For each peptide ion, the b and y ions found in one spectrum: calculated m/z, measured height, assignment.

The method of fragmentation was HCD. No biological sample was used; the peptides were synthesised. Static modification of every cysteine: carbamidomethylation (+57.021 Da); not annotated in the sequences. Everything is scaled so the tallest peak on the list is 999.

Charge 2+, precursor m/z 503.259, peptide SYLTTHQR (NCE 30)
175.119	70	y1
251.103	649	b2
271.146	60	y4 2+
303.178	90	y2
321.670	120	y5 2+
364.187	120	b3
378.212	430	y6 2+
440.236	220	y3
459.743	110	y7 2+
465.234	40	b4
541.284	430	y4
642.332	999	y5
755.416	729	y6
831.400	10	b7

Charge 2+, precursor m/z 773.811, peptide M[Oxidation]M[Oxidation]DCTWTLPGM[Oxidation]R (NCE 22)
175.119	30	y1
295.078	60	b2
379.176	30	y3
410.105	40	b3
476.229	999	y4
570.136	40	b4
589.313	160	y5
671.183	40	b5
690.360	190	y6
857.263	60	b6
876.440	110	y7
958.310	50	b7
977.487	60	y8
1071.394	210	b8
1137.518	40	y9
1168.447	10	b9
1252.545	90	y10
1372.504	10	b11

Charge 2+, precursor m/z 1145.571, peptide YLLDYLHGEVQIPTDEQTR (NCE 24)
175.119	40	y1
277.155	60	b2
505.266	60	b4
533.268	280	y4
668.329	140	b5
755.368	160	y13 2+
781.413	120	b6
811.910	100	y14 2+
846.395	999	y7
893.442	160	y15 2+
918.472	360	b7
950.955	110	y16 2+
959.479	120	y8
975.493	100	b8
1007.497	130	y17 2+
1007.991	110	b17 2+
1087.538	180	y9
1104.536	140	b9
1186.606	180	y10
1203.604	120	b10
1315.649	60	y11
1331.663	100	b11
1372.670	440	y12
1444.747	569	b12
1509.729	320	y13
1622.813	50	y14
1757.875	110	b15

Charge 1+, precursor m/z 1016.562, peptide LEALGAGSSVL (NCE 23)
314.171	77	b3
427.255	61	b4
462.256	46	y5
484.277	77	b5
533.293	215	y6
555.314	569	b6
590.314	753	y7
612.335	338	b7
699.367	584	b8
703.398	384	y8
774.436	384	y9
786.399	476	b9
885.468	999	b10
903.478	31	y10

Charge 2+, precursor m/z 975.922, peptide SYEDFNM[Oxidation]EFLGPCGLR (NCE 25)
175.119	70	y1
251.103	90	b2
288.203	20	y2
345.224	80	y3
380.145	40	b3
495.172	90	b4
505.255	20	y4
602.308	290	y5
642.241	60	b5
655.305	20	y11 2+
659.329	999	y6
728.839	30	y12 2+
756.284	30	b6
772.413	330	y7
786.353	30	y13 2+
850.874	110	y14 2+
903.319	50	b7
919.482	230	y8
1032.361	60	b8
1048.524	180	y9
1179.430	70	b9
1195.560	110	y10
1292.514	90	b10
1309.603	160	y11
1349.535	30	b11
1456.671	40	y12
1571.698	40	y13

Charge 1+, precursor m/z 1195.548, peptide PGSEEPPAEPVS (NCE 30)
242.114	20	b3
302.171	50	y3
371.156	60	b4
431.214	10	y4
500.199	110	b5
597.251	150	b6
599.304	40	y6
694.304	20	b7
696.356	999	y7
765.341	160	b8
894.384	440	b9
991.437	20	b10
1090.505	40	b11

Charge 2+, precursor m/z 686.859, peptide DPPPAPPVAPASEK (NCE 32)
147.113	30	y1
213.087	190	b2
276.155	20	y2
310.140	160	b3
399.721	10	y8 2+
407.193	20	b4
448.248	260	y9 2+
478.230	80	b5
531.277	150	y5
532.293	60	y11 2+
580.819	999	y12 2+
602.314	60	y6
629.346	80	y13 2+
798.436	100	y8
842.441	10	b9
895.488	579	y9
966.525	80	y10
1063.578	300	y11
1160.631	280	y12

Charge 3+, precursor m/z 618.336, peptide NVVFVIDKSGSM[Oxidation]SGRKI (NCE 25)
214.119	420	b2
313.187	250	b3
460.255	60	b4
533.787	50	y10 2+
559.324	30	b5
560.352	10	y5
591.301	80	y11 2+
647.843	250	y12 2+
697.377	310	y13 2+
770.911	909	y14 2+
820.445	999	y15 2+
851.440	10	y8
938.472	20	y9

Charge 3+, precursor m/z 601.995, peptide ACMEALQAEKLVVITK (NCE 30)
147.113	130	y1
232.075	529	b2
248.160	200	y2
361.245	70	y3
363.116	20	b3
460.313	60	y4
492.158	10	b4
500.824	20	y9 2+
559.381	20	y5
563.195	10	b5
564.853	60	y10 2+
621.395	150	y11 2+
656.914	280	y12 2+
672.465	40	y6
721.435	390	y13 2+
786.955	999	y14 2+
800.560	40	y7
866.970	60	y15 2+
929.603	40	y8
1000.640	130	y9
1128.699	90	y10
1241.783	10	y11

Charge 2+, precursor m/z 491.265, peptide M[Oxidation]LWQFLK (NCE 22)
147.113	270	y1
260.197	80	y2
261.127	350	b2
361.205	30	y5 2+
407.265	130	y3
447.206	130	b3
535.324	290	y4
575.265	50	b4
721.403	999	y5
834.487	130	y6
835.417	90	b6

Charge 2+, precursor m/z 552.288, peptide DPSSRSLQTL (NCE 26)
132.102	180	y1
213.087	140	b2
233.150	759	y2
300.119	70	b3
361.208	70	y3
372.188	30	b7 2+
436.217	450	b8 2+
486.741	539	b9 2+
494.775	190	y9 2+
630.284	50	b6
717.425	60	y6
743.368	390	b7
804.457	130	y7
871.427	999	b8
891.489	290	y8
972.474	240	b9

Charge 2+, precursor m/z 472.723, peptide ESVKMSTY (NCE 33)
182.081	999	y1
217.082	50	b2
283.129	170	y2
370.161	20	y3
444.245	10	b4
501.201	20	y4
575.286	40	b5
629.296	190	y5
662.318	40	b6
728.365	100	y6
763.365	20	b7
815.397	30	y7